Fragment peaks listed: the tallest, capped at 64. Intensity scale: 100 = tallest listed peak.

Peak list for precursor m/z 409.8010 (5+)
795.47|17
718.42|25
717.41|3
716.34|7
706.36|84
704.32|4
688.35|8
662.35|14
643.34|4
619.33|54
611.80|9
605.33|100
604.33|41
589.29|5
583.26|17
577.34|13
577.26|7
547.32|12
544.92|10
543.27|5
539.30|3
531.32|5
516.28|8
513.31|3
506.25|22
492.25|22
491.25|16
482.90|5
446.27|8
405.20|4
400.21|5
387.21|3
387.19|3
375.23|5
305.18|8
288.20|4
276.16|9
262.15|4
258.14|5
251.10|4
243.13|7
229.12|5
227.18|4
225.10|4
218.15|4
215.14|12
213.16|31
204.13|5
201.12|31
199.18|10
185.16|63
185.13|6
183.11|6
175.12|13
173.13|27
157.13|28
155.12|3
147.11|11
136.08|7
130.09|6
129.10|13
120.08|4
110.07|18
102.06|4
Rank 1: ALLDGESHHAAGSHDTALSR
Est. probability: 0.99
Other possibilities: none
PTMs: none
Formula: C84H133N29O31
Precursor error: -1.8 ppm
From protein: SH3 and PX domain-containing protein 2B (Sh3pxd2b, A2AAY5)
Organism: Mus musculus
Neutral mass: 2043.969 Da
Stretches of unproven order: A1-L2, G5-E6, S7-H8, A10-G12
Ion assignments:
175.12  y1
262.15  y2
375.23  y3
446.27  y4
547.32  y5
662.35  y6
400.21  y7^2
543.27  y11^2
611.80  y12^2
482.90  y14^3
544.92  y16^3
583.26  y17^3
185.13  b2
387.19  b12^3
157.13  a2
102.06  immonium E
110.07  immonium H

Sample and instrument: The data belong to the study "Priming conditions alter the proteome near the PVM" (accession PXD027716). organism=Mus musculus. Recorded for this sample: strain: T. gondii ME49 expressing GFP and luciferase; material: bone marrow-derived dendritic cells; treatment: Toxoplasma gondii infection; time: 2 h post-infection. Protease used: trypsin. Fragmentation by HCD; spectra measured on Q Exactive HF.